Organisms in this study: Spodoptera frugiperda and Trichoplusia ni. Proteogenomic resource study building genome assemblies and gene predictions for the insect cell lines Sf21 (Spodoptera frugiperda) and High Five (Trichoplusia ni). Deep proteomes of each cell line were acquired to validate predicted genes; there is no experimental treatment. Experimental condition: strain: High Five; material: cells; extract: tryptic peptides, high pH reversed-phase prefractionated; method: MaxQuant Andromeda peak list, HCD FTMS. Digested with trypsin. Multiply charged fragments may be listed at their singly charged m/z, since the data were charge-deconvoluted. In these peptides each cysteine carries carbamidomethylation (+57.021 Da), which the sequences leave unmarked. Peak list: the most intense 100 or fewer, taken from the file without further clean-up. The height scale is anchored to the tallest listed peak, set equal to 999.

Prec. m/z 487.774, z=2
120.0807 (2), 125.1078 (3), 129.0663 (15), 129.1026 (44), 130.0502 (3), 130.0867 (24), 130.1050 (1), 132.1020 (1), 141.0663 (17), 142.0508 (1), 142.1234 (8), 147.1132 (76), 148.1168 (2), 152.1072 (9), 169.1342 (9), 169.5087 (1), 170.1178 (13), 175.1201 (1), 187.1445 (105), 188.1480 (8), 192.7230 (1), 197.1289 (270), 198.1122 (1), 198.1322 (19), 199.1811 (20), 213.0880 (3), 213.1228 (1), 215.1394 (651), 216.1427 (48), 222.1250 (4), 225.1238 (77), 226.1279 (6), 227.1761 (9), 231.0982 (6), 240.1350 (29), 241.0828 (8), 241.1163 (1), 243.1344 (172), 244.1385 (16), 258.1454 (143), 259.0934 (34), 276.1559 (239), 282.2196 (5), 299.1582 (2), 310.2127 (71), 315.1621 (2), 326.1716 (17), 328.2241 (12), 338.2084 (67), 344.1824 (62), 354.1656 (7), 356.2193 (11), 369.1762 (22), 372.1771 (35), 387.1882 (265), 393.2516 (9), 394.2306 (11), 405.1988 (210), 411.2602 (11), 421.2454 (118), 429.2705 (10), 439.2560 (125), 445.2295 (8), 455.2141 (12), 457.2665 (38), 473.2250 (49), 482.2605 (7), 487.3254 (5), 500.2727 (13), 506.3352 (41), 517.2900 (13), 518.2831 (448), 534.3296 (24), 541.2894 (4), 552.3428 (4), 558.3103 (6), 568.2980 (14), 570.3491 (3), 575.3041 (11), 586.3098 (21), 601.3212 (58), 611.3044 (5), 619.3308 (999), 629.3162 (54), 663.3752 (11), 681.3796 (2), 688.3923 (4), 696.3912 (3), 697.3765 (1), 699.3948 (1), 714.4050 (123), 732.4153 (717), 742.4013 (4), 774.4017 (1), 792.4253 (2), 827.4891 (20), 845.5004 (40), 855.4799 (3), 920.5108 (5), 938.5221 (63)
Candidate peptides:
#1 ELLTLEEK, probability 99%
Modified residues: none
Monoisotopic mass: 973.5332 Da
Explained intensity: 82%
Bond coverage: 7 of 7
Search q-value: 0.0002
Neutral mass: 973.533 Da
Peaks accounted for: y1 (147.11); y2 (276.16); y3 (405.20); y4 (518.28); y5 (619.33); y6 (732.42); y7 (845.50); b2 (243.13); b3 (356.22); b4 (457.27); b5 (570.35); b6 (699.39); y1-H2O (129.10); y1-NH3 (130.09); y2-H2O (258.15); y3-H2O (387.19); y4-H2O (500.27); y5-H2O (601.32); y6-H2O (714.41); y7-H2O (827.49); b2-H2O (225.12); b3-H2O (338.21); b4-H2O (439.26); b5-H2O (552.34); b6-H2O (681.38); a2 (215.14); a3 (328.22); a4 (429.27); LL-CO internal (199.18); LL internal (227.18); EE-CO internal (231.10); EE-H2O internal (241.08); EE internal (259.09); TLE-H2O internal (326.17); TLE internal (344.18); LEE-H2O internal (354.17); LEE internal (372.18); TLEE internal (473.23); y1-H2O isotope (130.11); y1 isotope (148.12); a2 isotope (216.14); b2-H2O isotope (226.13); b2 isotope (244.14)